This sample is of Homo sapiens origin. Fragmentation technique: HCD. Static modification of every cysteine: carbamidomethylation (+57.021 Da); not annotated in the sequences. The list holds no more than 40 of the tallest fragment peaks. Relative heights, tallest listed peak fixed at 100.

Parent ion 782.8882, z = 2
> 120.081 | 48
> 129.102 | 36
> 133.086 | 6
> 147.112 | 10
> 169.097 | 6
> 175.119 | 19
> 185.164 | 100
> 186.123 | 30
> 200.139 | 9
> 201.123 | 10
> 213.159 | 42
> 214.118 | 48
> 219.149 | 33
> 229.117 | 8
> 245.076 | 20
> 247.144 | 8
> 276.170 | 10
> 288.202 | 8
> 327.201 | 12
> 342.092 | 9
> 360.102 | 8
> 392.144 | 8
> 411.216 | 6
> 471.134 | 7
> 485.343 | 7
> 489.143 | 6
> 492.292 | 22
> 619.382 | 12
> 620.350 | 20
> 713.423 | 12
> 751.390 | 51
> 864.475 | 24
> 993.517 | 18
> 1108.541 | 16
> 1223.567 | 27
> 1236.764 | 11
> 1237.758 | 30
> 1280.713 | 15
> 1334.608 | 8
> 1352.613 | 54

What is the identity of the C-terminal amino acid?
R = arginine.

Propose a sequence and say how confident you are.
LVEDDEIMQGFIR 0.99

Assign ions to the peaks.
120.081 immonium F, 175.119 y1, 185.164 a2, 201.123 int. VE-CO, 213.159 b2, 229.117 int. VE, 245.076 int. ED, 288.202 y2, 342.092 int. EDD-H2O, 360.102 int. EDD, 489.143 int. EDDE, 492.292 y4, 620.350 y5, 751.390 y6, 864.475 y7, 993.517 y8, 1108.541 y9, 1223.567 y10, 1334.608 y11-H2O, 1352.613 y11

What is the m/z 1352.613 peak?
The peak at m/z 1352.613 is the ion y11, which here means the last 11 residues (EDDEIMQGFIR), charge 1+.

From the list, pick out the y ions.
y1, y2, y4, y5, y6, y7, y8, y9, y10 and y11.

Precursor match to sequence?
Calculation gives m/z 782.8874, hence an error of +1.0 ppm.